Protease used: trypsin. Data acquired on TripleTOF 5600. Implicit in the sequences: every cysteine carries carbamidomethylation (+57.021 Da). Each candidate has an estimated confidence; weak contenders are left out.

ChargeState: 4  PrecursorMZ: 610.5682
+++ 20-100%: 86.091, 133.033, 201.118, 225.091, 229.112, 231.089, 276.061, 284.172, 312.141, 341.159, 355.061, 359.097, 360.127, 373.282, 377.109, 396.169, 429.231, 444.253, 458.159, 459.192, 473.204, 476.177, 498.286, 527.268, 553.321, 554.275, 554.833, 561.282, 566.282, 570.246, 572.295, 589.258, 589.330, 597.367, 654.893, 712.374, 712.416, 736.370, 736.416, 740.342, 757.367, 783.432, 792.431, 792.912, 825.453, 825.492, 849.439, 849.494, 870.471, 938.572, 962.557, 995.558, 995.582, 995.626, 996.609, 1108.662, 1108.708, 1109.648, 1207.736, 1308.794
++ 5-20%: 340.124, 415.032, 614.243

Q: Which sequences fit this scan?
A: VETELQGVCDTVLGLLDSHLIK (confidence 99%)

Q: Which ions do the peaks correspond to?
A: 340.12 = internal DSH; 373.28 = y3; 377.11 = internal CDT; 429.23 = internal DTVL; 476.18 = internal VCDT; 554.28 = b5-H2O; 554.83 = y10(2+); 572.30 = b5; 597.37 = y5; 654.89 = y12(2+); 712.42 = y13(2+); 740.34 = b7-NH3; 757.37 = b7; 783.43 = y14-H2O(2+); 792.43 = y14(2+); 825.49 = y7; 870.47 = y16(2+); 938.57 = y8; 995.58 = y9; 1108.66 = y10; 1207.74 = y11; 1308.79 = y12

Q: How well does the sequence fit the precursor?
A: From the calculated m/z, 610.5754, an error of -11.9 ppm follows.